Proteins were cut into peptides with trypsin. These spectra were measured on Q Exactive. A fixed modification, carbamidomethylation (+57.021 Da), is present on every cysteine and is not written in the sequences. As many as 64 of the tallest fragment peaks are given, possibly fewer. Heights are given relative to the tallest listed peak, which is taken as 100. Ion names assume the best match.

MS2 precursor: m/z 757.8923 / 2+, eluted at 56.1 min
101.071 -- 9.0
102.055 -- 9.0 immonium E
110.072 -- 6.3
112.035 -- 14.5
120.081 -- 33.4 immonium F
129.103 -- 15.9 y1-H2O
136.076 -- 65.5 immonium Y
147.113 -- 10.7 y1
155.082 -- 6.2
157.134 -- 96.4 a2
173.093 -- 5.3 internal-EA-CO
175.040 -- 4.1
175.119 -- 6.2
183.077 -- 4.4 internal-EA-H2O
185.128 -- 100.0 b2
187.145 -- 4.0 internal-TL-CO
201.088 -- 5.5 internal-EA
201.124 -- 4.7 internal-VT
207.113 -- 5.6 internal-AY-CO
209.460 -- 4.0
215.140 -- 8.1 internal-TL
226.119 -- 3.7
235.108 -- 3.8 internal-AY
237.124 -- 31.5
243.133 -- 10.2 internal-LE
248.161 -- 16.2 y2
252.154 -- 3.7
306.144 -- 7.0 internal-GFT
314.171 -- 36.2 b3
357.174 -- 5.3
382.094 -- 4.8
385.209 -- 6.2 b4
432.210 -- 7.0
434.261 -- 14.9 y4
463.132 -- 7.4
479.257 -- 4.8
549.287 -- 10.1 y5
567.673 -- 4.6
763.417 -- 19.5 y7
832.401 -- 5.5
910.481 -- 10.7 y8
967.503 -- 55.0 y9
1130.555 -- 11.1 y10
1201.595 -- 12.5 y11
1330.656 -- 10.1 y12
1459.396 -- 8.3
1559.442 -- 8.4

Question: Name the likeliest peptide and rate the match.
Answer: ALEAYGFTLDSVTK (0.99)

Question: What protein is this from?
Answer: Formate acetyltransferase (TPE_1458, S5ZZY6, Treponema pedis), residues 128 to 141.

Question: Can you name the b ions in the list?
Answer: b2, b3 and b4.

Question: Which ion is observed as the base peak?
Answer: The signal at m/z 185.128 corresponds to b2, namely the first 2 residues (AL), charge 1+.

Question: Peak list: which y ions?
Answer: y1, y2, y4, y5, y7, y8, y9, y10, y11 and y12.